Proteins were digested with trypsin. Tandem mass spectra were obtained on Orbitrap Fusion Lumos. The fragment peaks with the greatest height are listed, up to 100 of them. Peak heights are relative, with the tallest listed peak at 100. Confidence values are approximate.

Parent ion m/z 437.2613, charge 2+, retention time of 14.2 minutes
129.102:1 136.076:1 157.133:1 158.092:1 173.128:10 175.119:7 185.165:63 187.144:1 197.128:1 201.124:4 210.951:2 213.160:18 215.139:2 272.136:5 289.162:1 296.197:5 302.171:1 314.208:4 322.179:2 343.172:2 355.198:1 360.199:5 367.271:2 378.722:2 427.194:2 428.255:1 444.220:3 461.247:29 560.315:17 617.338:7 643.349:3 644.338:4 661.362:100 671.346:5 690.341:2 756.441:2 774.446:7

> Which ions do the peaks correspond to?
461.247: y4
560.315: y5
175.119: y1
296.197: b3-18
360.199: y3
272.136: y2-17
314.208: b3
444.220: y4-17
215.139: b2
343.172: y3-17
187.144: a2
289.162: y2
158.092: y1-17
428.255: precursor-18^2
197.128: b2-18

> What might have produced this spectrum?
TLVVTANR
Chance of being right: 0.99

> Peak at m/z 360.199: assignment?
The peak at m/z 360.199 is assigned to y3, which represents the last 3 residues (ANR), charge 1+.

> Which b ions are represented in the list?
b2 and b3.

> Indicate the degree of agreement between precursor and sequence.
Taking 437.2613 as the calculated m/z, the error equals +0.1 ppm.

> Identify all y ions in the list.
y1, y2, y3, y4 and y5.